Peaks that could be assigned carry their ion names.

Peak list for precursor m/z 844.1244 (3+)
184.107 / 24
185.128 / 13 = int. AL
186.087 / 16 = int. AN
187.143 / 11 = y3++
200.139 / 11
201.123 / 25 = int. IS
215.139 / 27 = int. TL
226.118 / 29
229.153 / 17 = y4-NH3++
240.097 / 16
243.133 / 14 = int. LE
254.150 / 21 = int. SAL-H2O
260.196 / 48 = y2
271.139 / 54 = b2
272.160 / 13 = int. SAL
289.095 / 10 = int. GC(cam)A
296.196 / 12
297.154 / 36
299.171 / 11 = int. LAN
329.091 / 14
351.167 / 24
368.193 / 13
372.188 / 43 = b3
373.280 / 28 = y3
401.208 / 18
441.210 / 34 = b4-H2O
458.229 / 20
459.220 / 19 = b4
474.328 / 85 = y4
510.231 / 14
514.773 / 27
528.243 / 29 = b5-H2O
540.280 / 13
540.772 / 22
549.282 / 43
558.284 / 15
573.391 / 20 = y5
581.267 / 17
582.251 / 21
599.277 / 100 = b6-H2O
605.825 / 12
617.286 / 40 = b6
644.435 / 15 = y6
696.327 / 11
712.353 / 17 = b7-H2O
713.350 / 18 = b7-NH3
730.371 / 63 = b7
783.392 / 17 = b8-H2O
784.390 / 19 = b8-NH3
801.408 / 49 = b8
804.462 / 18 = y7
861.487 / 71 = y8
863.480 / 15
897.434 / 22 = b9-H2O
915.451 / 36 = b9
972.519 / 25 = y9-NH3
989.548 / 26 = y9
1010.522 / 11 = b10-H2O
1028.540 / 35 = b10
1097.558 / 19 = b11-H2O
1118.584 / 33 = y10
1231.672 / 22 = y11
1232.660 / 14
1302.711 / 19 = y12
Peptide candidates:
  (cam)-VNTSSALANISLALEQGC(cam)AVTLLK, probability 0.75

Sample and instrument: Proteins were subjected to digestion with trypsin. Ions fragmented via HCD.